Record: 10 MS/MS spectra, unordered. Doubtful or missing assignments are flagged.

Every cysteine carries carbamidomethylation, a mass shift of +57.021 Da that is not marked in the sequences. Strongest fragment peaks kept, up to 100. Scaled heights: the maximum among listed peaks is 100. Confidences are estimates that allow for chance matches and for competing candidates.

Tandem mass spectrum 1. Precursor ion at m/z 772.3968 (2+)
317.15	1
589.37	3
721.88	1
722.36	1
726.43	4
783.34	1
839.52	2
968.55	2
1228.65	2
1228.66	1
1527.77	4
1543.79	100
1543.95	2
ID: TSQMQELHK[hydroxyisobutyryl]SLR
Probability correct: 35%
Close rivals: other (65%)
Observed mass: 1542.779 Da
Fragment ions: b3 (317.15), y4 (589.37), y11(2+) (721.88), y5 (726.43), y6 (839.52), y7 (968.55), parent (1543.79)

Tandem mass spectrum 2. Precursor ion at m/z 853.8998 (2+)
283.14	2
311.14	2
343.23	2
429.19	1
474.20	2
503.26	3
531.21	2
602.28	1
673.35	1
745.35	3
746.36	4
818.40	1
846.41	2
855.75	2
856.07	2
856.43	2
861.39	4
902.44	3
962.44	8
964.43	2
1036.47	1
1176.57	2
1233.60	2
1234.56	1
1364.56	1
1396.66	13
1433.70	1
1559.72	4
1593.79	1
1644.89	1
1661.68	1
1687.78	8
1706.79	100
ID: FYYGK[hydroxyisobutyryl]TDGWCPVK
Probability correct: 90%
Modifications: hydroxyisobutyrylation on K5
Bonds covered: 9 of 12
Species: Mus musculus
Observed mass: 1705.785 Da
Fragment ions: a2 (283.14), b2 (311.14), y3 (343.23), b3 (474.20), y4 (503.26), b5 (745.35), y6 (746.36), b6 (846.41), y7 (861.39), y8 (962.44), y9 (1176.57), y10 (1233.60), b10 (1364.56), y11 (1396.66), y12 (1559.72), parent (1706.79)

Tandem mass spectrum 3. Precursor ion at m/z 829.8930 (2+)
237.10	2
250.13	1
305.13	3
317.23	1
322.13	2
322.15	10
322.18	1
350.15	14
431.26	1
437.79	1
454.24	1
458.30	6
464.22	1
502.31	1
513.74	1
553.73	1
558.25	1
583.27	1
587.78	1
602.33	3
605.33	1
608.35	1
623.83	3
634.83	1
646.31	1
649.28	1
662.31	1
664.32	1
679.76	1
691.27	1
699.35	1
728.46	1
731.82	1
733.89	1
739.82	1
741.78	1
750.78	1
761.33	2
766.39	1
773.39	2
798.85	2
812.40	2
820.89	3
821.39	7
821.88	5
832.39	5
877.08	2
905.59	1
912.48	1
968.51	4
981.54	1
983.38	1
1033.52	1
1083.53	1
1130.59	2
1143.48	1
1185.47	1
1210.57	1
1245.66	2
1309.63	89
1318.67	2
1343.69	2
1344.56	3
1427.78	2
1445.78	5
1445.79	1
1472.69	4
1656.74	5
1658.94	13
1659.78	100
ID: WYPEDYEFAPKK[hydroxyisobutyryl]
Probability correct: 55%
Close rivals: WYPEDYEFAPK[hydroxyisobutyryl]K (35%)
The doubt is over which residue is modified.
Species: Mus musculus
Observed mass: 1657.771 Da
Fragment ions under the best match: a2 (322.15), b2 (350.15), y3 (458.30), y10-18(2+) (646.31), b5 (691.27), parent-18(2+) (820.89), parent-17(2+) (821.39), y7 (968.51), b7 (983.38), y8 (1083.53), y10 (1309.63), y11 (1472.69)

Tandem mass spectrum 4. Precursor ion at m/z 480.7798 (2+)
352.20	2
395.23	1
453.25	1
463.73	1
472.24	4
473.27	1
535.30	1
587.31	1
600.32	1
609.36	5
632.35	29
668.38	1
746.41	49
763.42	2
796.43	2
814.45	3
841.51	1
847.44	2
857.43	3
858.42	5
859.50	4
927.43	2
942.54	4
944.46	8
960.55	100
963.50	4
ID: TLHK[hydroxyisobutyryl]TFK
Probability correct: 75%
Close rivals: other (25%)
Observed mass: 959.545 Da
Fragment ions: b3 (352.20), y3 (395.23), internal-HK[hydroxyisobutyryl]T (453.25), internal-HK[hydroxyisobutyryl]TF (600.32), y4 (609.36), b6-18 (796.43), b6 (814.45), y6 (859.50), parent (960.55)

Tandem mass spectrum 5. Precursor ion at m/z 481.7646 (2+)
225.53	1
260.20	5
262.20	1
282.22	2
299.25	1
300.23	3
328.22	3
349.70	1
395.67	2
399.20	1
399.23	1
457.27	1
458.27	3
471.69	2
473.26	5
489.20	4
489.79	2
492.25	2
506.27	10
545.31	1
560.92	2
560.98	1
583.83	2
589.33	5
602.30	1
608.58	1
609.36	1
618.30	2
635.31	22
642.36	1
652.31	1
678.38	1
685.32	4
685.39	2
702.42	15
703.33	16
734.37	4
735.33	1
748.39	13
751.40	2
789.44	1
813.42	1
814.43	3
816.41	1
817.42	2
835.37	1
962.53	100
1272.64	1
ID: K[hydroxyisobutyryl]LEMDLK
Probability correct: 90%
Modifications: hydroxyisobutyrylation on K1
Bonds covered: 5 of 6
Species: Mus musculus
Observed mass: 961.515 Da
Fragment ions: y2 (260.20), a2 (300.23), b2 (328.22), parent-17(2+) (473.26), internal-LEMD (489.20), y4 (506.27), y5 (635.31), b5-18 (685.32), b5 (703.33), y6 (748.39), b6 (816.41), parent (962.53)

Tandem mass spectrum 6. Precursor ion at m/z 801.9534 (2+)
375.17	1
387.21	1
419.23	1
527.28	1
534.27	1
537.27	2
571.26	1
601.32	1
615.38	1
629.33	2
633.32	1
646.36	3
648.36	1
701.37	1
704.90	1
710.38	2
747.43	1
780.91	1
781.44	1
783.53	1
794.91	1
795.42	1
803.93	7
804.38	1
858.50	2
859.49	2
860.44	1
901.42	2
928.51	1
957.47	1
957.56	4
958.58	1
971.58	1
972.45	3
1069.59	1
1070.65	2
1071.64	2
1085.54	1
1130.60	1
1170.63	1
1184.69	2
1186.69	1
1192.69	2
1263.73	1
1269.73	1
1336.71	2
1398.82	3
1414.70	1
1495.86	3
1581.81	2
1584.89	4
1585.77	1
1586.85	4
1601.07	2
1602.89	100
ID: FGK[hydroxyisobutyryl]NIVEEQLVLK
Probability correct: 40%
Close rivals: other (60%)
Observed mass: 1601.892 Da
Fragment ions: b3 (419.23), b5-17 (629.33), b5 (646.36), y7 (858.50), y8 (957.56), y9 (1070.65), y10 (1184.69), y11 (1398.82)

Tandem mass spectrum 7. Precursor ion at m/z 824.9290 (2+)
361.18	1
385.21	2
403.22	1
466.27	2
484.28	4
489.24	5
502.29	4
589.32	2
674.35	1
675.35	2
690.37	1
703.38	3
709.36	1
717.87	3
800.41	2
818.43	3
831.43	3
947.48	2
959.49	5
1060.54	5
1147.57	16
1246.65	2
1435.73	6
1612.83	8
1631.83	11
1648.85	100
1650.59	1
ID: TLSTVSTQQK[hydroxyisobutyryl]QADR
Probability correct: 90%
Modifications: hydroxyisobutyrylation on K10
Bonds covered: 10 of 13
Species: Mus musculus
Observed mass: 1647.843 Da
Fragment ions: y3 (361.18), b4-18 (385.21), b4 (403.22), b5-18 (484.28), y4 (489.24), b5 (502.29), b6 (589.32), y11(2+) (674.35), b7 (690.37), y5 (703.38), y12-17(2+) (709.36), y12(2+) (717.87), b8-18 (800.41), b8 (818.43), y6 (831.43), y7 (959.49), y8 (1060.54), y9 (1147.57), y10 (1246.65), parent (1648.85)

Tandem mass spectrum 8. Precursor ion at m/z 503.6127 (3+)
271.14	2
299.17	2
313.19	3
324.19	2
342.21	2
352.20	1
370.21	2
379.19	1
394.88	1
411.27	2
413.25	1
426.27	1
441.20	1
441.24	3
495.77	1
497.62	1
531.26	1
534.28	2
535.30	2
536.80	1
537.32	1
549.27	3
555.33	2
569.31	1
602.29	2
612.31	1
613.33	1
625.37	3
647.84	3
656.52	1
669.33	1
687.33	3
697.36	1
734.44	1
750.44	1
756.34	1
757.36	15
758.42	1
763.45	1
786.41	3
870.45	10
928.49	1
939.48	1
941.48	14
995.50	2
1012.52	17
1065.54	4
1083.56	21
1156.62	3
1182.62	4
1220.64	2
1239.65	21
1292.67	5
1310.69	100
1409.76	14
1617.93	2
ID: VVAGVATALGHK[hydroxyisobutyryl]YH
Probability correct: 40%
Close rivals: other (60%)
Observed mass: 1507.816 Da
Fragment ions: internal-AGVA (299.17), internal-HK[hydroxyisobutyryl] (352.20), b5 (426.27), y8-17 (995.50), y8 (1012.52), y9-18 (1065.54), y9 (1083.56), y10 (1182.62), y11 (1239.65), y12-18 (1292.67), y12 (1310.69), y13 (1409.76)

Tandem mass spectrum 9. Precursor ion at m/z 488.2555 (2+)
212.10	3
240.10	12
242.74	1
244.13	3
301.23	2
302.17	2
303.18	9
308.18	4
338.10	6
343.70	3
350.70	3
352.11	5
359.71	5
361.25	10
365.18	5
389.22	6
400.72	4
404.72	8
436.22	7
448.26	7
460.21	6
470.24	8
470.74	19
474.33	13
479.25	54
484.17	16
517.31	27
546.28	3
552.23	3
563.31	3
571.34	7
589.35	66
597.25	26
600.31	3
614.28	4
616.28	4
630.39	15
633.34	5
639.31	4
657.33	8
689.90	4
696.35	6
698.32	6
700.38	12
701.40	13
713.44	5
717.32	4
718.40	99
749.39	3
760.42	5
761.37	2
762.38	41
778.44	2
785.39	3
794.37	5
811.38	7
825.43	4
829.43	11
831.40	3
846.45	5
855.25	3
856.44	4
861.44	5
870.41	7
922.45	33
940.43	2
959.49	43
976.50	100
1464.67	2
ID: EQEDLK[hydroxyisobutyryl]K
Probability correct: 85%
Close rivals: other (15%)
Modifications: hydroxyisobutyrylation on K6
Bonds covered: 5 of 6
Species: Mus musculus
Observed mass: 974.496 Da
Fragment ions: b2-18 (240.10), y5-18(2+) (350.70), y2 (361.25), y3 (474.33), parent-18(2+) (479.25), b4-18 (484.17), y4-18 (571.34), y4 (589.35), b5-18 (597.25), y5-18 (700.38), y5 (718.40), b6-18 (811.38), y6-17 (829.43), y6 (846.45)

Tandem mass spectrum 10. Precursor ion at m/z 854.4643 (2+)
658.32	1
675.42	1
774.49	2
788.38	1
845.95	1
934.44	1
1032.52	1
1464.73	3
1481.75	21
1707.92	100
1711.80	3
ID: LLPHK[hydroxyisobutyryl]VFEGNRPTN
Probability correct: 40%
Close rivals: other (60%)
Observed mass: 1706.914 Da
Fragment ions: y6 (658.32), b5 (675.42), b6 (774.49), parent-17(2+) (845.95), y8 (934.44), y12-17 (1464.73), y12 (1481.75), parent (1707.92)

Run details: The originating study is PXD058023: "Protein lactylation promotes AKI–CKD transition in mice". The sample under study is from Mus musculus. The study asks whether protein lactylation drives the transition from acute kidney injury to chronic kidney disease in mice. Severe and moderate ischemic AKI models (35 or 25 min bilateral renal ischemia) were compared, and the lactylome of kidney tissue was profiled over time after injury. Protease: trypsin. The experiment used timsTOF Pro as its mass spectrometer. Processing: isotope clusters collapsed and converted to charge 1; other peaks left as measured.